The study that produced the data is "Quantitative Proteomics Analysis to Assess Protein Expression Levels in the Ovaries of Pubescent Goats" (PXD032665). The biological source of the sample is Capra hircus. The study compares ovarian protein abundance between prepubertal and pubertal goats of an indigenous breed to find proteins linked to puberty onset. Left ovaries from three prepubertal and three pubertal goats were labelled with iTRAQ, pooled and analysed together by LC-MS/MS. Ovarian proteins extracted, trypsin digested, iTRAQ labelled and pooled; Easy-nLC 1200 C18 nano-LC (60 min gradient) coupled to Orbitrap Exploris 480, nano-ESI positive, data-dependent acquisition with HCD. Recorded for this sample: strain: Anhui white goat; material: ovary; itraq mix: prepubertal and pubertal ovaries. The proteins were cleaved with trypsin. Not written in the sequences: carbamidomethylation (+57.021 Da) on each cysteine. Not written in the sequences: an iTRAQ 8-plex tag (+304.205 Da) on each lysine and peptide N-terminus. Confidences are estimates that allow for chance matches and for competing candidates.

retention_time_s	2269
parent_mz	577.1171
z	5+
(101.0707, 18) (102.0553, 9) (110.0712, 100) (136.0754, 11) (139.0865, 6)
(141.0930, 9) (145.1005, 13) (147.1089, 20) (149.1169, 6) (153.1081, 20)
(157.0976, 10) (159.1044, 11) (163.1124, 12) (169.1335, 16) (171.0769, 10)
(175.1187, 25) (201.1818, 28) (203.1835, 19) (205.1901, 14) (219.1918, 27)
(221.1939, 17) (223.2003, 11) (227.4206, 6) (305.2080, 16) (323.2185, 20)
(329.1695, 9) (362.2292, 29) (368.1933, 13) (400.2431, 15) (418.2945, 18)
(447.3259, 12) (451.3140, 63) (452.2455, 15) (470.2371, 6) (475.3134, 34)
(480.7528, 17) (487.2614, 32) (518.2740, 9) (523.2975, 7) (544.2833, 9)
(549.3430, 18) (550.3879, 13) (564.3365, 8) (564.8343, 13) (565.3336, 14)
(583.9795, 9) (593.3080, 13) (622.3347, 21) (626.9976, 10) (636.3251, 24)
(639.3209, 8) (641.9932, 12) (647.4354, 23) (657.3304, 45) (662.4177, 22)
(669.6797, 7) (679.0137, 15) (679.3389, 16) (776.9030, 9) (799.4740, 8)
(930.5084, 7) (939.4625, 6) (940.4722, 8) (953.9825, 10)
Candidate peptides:
- LMLHMHVDRDPQEQVTPVK, probability 99%
Modified residues: only the fixed ones | Molecular formula: C112[13C]14H209N35[15N]2O35S2 | Calculated mass: 2880.5564 Da | Error: -2.5 ppm | Share of listed intensity explained: 36% | Source protein: Inositol 1,4,5-trisphosphate receptor (ITPR1, A0A452F520) | Location: 784-802 | Species: Capra hircus | Observed mass: 2880.549 Da
Assigned peaks: 101.0707 [imm Q] | 102.0553 [imm E] | 110.0712 [imm H] | 400.2431 [b4++] | 418.2945 [b1] | 451.3140 [y1] | 518.2740 [b10+++] | 549.3430 [b2] | 550.3879 [y2] | 593.3080 [b12+++] | 636.3251 [b13+++] | 647.4354 [y3] | 662.4177 [b3] | 679.0137 [b14+++] | 776.9030 [b10++] | 799.4740 [b4] | 930.5084 [b5] | 953.9825 [b13++]